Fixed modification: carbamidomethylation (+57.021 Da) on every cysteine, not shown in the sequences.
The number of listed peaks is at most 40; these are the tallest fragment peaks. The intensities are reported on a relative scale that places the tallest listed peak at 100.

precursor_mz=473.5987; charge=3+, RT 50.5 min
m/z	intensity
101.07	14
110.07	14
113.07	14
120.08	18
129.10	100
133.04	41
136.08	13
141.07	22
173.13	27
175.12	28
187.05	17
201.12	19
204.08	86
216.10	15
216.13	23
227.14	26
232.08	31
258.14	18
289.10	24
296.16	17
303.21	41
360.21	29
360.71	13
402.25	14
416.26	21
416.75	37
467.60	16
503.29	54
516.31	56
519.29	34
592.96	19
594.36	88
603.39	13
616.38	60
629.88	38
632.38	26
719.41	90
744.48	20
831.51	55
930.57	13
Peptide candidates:
- CAGVTVSKLTLNR 0.99
Elemental formula: C59H107N19O19S | Theoretical neutral mass: 1417.7711 Da | Error: +2.2 ppm | Explained intensity: 56% | Observed mass: 1417.774 Da | Residues whose order the peaks leave open: L11-N12
Assigned peaks:
101.07	14	unknown
110.07	14	unknown
113.07	14	unknown
120.08	18	unknown
129.10	100	unknown
133.04	41	a1
136.08	13	unknown
141.07	22	unknown
173.13	27	internal VT-CO
175.12	28	y1
187.05	17	unknown
201.12	19	internal VT
204.08	86	a2
216.10	15	unknown
216.13	23	internal SK
227.14	26	unknown
232.08	31	b2
258.14	18	internal GVT
289.10	24	b3
296.16	17	unknown
303.21	41	unknown
360.21	29	unknown
360.71	13	unknown
402.25	14	y3
416.26	21	y7++
416.75	37	unknown
467.60	16	precursor-H2O+++
503.29	54	y4
516.31	56	y9++
519.29	34	unknown
592.96	19	unknown
594.36	88	y11++
603.39	13	unknown
616.38	60	y5
629.88	38	y12++
632.38	26	unknown
719.41	90	unknown
744.48	20	y6
831.51	55	y7
930.57	13	y8

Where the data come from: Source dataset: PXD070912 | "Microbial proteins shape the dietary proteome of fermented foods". The enzyme used for digestion was trypsin. Instrument: Orbitrap Exploris 480 (fragmentation by HCD).